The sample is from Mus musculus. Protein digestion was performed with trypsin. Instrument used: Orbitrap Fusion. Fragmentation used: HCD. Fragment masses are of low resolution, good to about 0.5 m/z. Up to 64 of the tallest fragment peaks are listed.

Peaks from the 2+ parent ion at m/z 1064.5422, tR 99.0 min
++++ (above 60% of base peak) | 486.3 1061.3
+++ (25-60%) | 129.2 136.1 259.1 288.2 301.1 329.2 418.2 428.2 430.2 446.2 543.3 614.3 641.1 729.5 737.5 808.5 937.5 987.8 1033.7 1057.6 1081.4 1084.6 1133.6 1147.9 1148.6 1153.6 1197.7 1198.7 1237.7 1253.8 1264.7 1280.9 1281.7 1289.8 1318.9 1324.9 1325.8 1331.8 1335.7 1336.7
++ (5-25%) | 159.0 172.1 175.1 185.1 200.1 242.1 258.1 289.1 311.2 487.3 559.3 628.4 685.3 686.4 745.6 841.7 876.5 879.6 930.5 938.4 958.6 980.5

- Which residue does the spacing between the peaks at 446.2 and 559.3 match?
  Between the peaks lies a gap of 113.1, matching leucine or isoleucine (L/I), for which the residue mass is 113.1.

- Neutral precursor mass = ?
  That works out to 2127.070 Da: (m/z − 1.00728) × 2.

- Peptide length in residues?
  19 residues.

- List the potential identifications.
  SASTVIAYAMKEFGWPLEK (99%)

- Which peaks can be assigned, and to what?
  486.3 → y4+
428.2 → b5-H2O+
329.2 → b4-H2O+
1335.7 → y11+
1264.7 → y10+
446.2 → b5+
1133.6 → y9+
136.1 → imm. Y
129.2 → y1-H2O+
729.5 → y6+
1336.7 → y11+ iso1
487.3 → y4+ iso1
258.1 → y2-H2O+
876.5 → y7+
559.3 → b6+

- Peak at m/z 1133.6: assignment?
  The ion y9+ gives the peak at m/z 1133.6; it corresponds to the last 9 residues (KEFGWPLEK), charge 1+.

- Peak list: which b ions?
  b5 and b6.